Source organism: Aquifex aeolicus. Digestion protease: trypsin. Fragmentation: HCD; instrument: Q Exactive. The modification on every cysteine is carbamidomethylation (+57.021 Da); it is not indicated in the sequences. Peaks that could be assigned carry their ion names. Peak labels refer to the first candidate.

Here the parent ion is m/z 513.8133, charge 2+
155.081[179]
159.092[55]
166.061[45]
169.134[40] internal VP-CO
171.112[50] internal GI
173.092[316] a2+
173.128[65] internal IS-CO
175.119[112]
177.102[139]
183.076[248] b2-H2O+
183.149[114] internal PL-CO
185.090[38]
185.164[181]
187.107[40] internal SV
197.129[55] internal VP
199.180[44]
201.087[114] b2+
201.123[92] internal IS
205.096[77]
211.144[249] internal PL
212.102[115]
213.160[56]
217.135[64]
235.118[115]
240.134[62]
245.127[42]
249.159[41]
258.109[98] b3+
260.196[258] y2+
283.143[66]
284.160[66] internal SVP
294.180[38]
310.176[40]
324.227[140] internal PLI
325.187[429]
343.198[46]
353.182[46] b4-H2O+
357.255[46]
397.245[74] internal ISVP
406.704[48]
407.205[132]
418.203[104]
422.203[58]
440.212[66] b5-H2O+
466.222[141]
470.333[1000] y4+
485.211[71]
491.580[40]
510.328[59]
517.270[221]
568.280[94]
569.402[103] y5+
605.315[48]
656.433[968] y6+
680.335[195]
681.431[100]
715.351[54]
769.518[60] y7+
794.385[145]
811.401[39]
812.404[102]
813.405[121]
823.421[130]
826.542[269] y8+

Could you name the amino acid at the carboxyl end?
It is lysine (K).

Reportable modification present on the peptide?
Nope.

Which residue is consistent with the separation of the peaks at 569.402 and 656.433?
A difference of 87.031 is observed; it matches serine (S), residue mass 87.032.

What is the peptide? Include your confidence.
EAGISVPLIK (0.99)

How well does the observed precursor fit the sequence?
The theoretical value, m/z 513.8133, yields a relative error of 0.0 ppm.

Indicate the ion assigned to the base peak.
The ion observed at m/z 470.333 is y4+. It represents the last 4 residues (PLIK), charge 1+.

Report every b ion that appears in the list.
b2 and b3.

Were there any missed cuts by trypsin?
No.